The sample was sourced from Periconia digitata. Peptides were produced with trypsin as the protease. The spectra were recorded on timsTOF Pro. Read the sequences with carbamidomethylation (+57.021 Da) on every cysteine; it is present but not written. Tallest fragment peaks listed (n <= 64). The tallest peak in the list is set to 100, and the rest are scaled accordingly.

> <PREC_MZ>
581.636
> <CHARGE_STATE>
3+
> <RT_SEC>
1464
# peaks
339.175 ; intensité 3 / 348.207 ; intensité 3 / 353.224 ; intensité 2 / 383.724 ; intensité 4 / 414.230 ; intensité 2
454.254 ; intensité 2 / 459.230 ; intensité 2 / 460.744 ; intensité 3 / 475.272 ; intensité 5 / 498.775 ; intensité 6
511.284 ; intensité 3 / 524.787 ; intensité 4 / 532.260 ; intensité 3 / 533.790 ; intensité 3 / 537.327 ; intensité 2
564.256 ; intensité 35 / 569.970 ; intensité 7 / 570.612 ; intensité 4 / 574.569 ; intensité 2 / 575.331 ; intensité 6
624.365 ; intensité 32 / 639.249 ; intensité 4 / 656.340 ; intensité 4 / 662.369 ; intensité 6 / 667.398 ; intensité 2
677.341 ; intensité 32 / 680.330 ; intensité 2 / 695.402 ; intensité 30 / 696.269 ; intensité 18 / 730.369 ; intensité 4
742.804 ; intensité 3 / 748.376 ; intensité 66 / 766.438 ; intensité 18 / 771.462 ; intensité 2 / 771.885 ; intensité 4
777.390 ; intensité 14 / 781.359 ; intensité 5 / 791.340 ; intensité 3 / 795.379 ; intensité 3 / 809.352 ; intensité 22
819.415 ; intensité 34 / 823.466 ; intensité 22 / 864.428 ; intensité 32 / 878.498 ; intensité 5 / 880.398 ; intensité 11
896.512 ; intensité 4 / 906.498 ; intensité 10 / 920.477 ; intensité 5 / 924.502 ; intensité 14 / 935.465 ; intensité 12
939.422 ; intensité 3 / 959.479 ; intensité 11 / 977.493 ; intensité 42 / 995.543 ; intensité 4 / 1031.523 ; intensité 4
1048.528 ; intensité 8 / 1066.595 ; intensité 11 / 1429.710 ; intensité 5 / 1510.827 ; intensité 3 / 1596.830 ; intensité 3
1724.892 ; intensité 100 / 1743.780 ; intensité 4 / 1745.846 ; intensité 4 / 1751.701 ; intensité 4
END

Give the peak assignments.
564.26: y5 | 677.34: y6 +L | 339.18: y6(2+) | 748.38: y7 +A | 819.42: y8 +A | 920.48: y9 +T | 460.74: y9(2+) | 977.49: y10 +G | 1048.53: y11 +A | 414.23: b4 | 511.28: b5 +P | 624.37: b6 +L | 695.40: b7 +A | 348.21: b7(2+) | 766.44: b8 +A | 383.72: b8(2+) | 823.47: b9 +G | 924.50: b10 +T | 995.54: b11 +A | 1066.60: b12 +A | 533.79: b12(2+) | 1596.83: b17 | 730.37: y7-18 | 959.48: y10-18 | 656.34: y14-18(2+) | 906.50: b10-18 | 454.25: b10-17(2+) | 524.79: b12-18(2+) | 896.51: a10

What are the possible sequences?
KGDLPLAAGTAALDQSSK
Estimated probability: 90%
Probable second peptide in the scan: GHWEEGLASDSESIVK/3 at m/z 581.94, with 639.25: b5 | 662.37: y6 | 696.27: b6 | 777.39: y7 | 809.35: b7 | 864.43: y8 | 935.47: y9